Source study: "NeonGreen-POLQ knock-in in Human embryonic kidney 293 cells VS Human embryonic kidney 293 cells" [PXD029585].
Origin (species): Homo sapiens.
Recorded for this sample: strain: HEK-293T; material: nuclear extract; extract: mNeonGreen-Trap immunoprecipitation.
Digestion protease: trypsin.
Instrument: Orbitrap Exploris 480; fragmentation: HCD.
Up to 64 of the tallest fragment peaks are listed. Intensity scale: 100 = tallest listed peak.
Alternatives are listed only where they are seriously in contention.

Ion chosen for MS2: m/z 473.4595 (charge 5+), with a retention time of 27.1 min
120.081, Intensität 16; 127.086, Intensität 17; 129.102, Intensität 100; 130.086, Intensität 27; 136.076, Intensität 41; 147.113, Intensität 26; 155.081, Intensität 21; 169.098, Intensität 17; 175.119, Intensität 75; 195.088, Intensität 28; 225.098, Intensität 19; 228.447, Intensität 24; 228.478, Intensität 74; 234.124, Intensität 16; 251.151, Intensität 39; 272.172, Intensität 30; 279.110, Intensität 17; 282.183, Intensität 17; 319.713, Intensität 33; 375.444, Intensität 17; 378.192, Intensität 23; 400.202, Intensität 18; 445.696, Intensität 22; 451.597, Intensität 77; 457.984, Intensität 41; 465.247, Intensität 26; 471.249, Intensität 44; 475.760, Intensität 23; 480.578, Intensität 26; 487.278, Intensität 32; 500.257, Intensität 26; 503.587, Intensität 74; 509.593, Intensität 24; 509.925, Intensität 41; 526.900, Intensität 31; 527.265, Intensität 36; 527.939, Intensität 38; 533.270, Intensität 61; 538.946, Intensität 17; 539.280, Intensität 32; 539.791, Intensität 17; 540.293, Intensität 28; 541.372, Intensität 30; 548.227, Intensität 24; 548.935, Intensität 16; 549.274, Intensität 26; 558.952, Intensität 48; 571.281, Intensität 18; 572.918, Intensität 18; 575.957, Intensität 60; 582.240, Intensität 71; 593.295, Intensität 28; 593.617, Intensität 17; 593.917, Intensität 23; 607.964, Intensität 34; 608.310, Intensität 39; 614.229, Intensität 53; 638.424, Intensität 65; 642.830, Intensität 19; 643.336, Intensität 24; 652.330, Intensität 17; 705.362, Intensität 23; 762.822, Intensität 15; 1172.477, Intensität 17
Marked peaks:
m/z 129.102: y1-H2O
m/z 130.086: y1-NH3
m/z 147.113: y1
m/z 282.183: PAL internal
m/z 319.713: y6(2+)
m/z 475.760: b8(2+)
m/z 480.578: b12(3+)
m/z 509.593: b13(3+)
m/z 509.925: b13(3+) 13C
m/z 533.270: b14(3+)
m/z 539.791: b9(2+)
m/z 541.372: y5
m/z 575.957: b15(3+)
m/z 608.310: b10(2+)
m/z 638.424: y6
m/z 642.830: b11-H2O(2+)
m/z 643.336: b11-NH3(2+)
Plausible peptides:
1. RRPSVPQEQHSHSAQPPALLK: 90%
Modifications: none | Monoisotopic mass: 2362.2618 Da | Precursor error: -0.3 ppm | Bonds covered: 9 of 20 | Protein match: Zinc finger protein 213 (ZNF213, O14771) | Residues: 162-182 | Protein's organism: Homo sapiens | Precursor neutral mass: 2362.261 Da